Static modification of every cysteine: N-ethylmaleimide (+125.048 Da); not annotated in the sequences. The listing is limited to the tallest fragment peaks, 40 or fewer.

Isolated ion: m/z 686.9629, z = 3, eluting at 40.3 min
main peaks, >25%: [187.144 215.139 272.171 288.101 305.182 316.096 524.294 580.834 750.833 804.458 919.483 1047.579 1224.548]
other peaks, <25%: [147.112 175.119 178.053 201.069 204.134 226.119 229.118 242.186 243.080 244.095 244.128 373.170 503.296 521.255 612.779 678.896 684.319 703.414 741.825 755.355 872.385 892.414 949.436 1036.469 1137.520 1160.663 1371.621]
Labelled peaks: 147.112 -> y(1); 204.134 -> y(2); 226.119 -> internal-SGV-18; 229.118 -> internal-VE; 244.128 -> internal-SGV; 288.101 -> a(2); 305.182 -> y(3); 316.096 -> b(2); 373.170 -> internal-SGVE; 521.255 -> y(5); 612.779 -> y(12)^2; 684.319 -> y(6); 741.825 -> y(14)-18^2; 750.833 -> y(14)^2; 755.355 -> y(7); 872.385 -> y(17)^2; 892.414 -> y(8); 949.436 -> y(9); 1036.469 -> y(10); 1137.520 -> y(11); 1224.548 -> y(12); 1371.621 -> y(13)
Assignment: SCSGVEFSTSGHAYTDTGK
Confidence: 0.99
Modified residues: only the fixed ones; Chemical formula: C86H127N23O34S; Theoretical neutral mass: 2057.8636 Da; Precursor mass error: +1.6 ppm; Bonds covered: 14 of 18; Protein's organism: Rattus norvegicus; Residues whose order the peaks leave open: S1-C2, S3-V5, T15-D16
Probable second peptide in the scan: TLLKDTTVTGLGR (2+), giving 175.119 -> y(1); 215.139 -> b(2); 503.296 -> y(5); 703.414 -> y(7); 804.458 -> y(8); 919.483 -> y(9); 1047.579 -> y(10); 1160.663 -> y(11)

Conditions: The analysed material came from Rattus norvegicus. Recorded for this sample: material: cardiac mitochondria; treatment: ex vivo ischemia-reperfusion; medium: hyperglycemic Krebs-Henseleit buffer. Enzyme used for proteolysis: trypsin. Spectra from Q Exactive HF.